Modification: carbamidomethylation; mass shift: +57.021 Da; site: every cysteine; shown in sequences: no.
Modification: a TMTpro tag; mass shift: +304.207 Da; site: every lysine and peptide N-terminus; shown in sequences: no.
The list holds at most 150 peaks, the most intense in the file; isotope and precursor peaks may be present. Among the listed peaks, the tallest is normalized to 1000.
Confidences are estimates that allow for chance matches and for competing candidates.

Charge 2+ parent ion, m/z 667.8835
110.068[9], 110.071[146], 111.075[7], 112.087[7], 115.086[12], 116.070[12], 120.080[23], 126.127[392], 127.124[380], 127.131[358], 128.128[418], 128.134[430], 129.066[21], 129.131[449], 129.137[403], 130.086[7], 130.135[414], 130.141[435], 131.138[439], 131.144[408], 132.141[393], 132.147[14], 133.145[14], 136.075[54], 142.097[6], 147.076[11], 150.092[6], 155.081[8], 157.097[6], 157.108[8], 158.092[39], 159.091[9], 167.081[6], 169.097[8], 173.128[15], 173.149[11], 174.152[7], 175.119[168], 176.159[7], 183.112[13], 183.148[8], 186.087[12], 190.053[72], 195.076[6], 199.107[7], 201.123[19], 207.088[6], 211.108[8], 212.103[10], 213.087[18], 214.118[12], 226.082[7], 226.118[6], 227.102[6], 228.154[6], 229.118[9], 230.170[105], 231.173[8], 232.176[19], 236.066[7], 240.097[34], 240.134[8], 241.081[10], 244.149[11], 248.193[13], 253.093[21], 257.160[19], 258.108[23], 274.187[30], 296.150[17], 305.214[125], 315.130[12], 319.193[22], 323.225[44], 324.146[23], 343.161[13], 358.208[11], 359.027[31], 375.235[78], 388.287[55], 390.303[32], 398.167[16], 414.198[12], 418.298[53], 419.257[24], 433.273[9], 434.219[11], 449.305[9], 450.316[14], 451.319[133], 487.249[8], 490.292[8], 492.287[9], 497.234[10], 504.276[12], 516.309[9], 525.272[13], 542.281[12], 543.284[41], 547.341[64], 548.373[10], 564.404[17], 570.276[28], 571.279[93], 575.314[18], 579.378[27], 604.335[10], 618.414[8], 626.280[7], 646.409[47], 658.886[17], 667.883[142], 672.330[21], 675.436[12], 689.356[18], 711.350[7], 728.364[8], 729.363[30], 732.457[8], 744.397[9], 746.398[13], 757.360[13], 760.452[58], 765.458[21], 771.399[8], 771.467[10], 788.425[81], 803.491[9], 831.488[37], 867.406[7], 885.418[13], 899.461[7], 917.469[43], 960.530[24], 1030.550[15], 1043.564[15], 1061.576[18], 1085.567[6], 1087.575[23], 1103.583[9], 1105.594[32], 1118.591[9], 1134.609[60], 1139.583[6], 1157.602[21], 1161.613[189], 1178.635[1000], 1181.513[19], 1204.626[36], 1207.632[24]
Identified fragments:
112.087  immonium R-NH3
126.127  reporter ion
127.124  reporter ion
127.131  reporter ion
128.128  reporter ion
128.134  reporter ion
129.131  reporter ion
129.137  reporter ion
130.135  reporter ion
130.141  reporter ion
131.138  reporter ion
131.144  reporter ion
132.141  reporter ion
132.147  reporter ion
133.145  reporter ion
157.108  y1-H2O
158.092  y1-NH3
175.119  y1
257.160  y2-NH3
274.187  y2
305.214  cleaved tag
315.130  internal NAE
343.161  internal EVN
358.208  y3-NH3
375.235  y3
390.303  a1
414.198  internal EVNA
418.298  b1
487.249  y4-NH3
504.276  y4
547.341  b2
575.314  y5
618.414  a3
646.409  b3
667.883  precursor++
672.330  y6-NH3
689.356  y6
732.457  a4
760.452  b4
771.399  y7-NH3
788.425  y7
803.491  a5
831.488  b5
899.461  y8-H2O
917.469  y8
960.530  b6
1043.564  b7-H2O
1061.576  b7
Suggested sequence: LEVNAETVR, secure, 99%
Mods: only the fixed ones | Elemental formula: C51[13C]7H100N14[15N]2O19 | Precursor mass error: -0.1 ppm | Intensity explained: 66% | Bonds covered: 8 of 8 | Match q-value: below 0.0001 | Taxon: Mus musculus

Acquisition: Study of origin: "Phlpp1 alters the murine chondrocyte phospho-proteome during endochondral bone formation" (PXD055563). The biological material was derived from Mus musculus. Sample details: material: chondrocytes; extract: total protein (unenriched); fraction: 09. Proteolysis: trypsin. Acquisition was done on Orbitrap Fusion Lumos.